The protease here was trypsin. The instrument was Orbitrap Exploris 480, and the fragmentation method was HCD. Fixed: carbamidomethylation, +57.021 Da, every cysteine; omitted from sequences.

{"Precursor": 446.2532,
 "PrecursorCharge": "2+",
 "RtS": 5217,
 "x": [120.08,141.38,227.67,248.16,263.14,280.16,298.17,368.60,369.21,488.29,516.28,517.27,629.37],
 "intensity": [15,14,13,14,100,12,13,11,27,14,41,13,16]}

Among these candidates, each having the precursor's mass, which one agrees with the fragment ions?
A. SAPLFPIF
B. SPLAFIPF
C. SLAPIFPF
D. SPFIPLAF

Pick B, SPLAFIPF. Compare the matched b and y ions: 2 for A, 5 for B, 3 for C and 0 for D.

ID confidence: probable, 95%
Peak labels: 120.08: imm(F) | 263.14: y2 | 280.16: b3-18 | 298.17: b3 | 369.21: b4 | 488.29: a5 | 516.28: b5 | 629.37: b6